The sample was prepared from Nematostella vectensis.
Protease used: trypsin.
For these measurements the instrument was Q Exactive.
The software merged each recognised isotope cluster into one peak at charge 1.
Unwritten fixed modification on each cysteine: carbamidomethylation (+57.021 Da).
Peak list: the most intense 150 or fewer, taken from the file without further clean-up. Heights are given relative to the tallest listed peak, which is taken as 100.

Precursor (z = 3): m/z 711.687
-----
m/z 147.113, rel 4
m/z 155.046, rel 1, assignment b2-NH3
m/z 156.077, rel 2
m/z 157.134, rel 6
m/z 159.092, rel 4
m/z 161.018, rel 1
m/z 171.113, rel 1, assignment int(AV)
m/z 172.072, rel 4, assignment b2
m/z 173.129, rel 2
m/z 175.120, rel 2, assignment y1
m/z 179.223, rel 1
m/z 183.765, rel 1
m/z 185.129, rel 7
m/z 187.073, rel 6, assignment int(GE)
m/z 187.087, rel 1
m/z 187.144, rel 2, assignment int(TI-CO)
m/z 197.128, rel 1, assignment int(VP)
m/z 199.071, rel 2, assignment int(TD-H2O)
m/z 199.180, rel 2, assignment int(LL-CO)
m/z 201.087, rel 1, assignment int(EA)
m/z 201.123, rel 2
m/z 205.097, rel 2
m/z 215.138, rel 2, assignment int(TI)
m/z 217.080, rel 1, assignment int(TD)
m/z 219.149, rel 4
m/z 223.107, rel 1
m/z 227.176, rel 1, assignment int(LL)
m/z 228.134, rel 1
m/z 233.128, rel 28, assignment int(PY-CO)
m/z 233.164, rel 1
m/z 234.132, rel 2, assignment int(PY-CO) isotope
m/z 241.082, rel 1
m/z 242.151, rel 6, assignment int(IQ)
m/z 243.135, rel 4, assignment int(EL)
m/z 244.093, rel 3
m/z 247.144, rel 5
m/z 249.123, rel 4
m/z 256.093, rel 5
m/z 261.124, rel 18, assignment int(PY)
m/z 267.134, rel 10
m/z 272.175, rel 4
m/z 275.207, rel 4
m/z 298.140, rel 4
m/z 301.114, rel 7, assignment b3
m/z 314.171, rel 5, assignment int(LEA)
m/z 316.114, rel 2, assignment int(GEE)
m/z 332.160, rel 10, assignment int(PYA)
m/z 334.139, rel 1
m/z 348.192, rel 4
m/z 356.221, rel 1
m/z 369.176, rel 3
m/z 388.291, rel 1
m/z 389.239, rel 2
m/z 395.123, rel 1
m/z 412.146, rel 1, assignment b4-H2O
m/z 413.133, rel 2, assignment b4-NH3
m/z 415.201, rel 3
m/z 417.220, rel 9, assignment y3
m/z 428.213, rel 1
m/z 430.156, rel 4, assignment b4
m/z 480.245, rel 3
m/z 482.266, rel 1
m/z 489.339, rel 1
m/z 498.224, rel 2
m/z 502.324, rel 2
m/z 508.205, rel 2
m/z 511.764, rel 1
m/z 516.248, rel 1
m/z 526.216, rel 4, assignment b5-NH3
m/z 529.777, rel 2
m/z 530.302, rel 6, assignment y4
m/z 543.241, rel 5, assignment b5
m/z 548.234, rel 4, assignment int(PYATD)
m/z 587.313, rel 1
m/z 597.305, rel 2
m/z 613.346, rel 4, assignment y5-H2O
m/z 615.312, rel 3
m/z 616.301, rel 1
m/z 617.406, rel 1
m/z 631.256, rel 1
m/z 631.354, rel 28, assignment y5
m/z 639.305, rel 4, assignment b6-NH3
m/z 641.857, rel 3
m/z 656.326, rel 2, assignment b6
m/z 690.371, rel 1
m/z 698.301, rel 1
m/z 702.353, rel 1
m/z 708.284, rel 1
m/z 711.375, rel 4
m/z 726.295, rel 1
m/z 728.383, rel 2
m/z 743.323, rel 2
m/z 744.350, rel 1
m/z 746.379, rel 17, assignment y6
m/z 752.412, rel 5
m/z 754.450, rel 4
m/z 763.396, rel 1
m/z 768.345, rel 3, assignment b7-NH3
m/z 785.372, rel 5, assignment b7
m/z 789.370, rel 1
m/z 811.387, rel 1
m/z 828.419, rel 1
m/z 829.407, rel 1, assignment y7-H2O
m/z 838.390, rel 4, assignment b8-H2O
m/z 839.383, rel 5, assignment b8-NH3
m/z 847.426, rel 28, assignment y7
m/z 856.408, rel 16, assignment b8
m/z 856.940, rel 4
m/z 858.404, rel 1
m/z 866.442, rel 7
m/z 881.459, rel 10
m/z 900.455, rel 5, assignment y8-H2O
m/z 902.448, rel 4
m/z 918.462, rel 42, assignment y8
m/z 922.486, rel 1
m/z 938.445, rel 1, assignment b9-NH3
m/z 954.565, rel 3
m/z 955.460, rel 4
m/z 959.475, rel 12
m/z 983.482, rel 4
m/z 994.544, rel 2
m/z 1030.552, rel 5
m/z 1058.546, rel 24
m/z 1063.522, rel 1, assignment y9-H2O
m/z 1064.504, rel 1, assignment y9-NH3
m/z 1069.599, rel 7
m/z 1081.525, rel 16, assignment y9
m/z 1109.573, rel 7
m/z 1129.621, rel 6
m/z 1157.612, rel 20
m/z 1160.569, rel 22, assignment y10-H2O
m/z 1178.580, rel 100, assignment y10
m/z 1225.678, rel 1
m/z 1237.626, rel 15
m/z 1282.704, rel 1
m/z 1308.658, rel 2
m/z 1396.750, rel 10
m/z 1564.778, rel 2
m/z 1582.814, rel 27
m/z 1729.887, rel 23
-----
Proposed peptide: NGEELLEAVPYATDTIQNR
How sure: near certain, 99%
Mods: none
Calculated mass: 2132.0386 Da
Matched intensity: 56%
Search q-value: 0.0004
Protein: Spectrin beta chain (NEMVEDRAFT_v1g165235, A7S1C0)
Position in protein: 673-691
Measured neutral mass: 2132.039 Da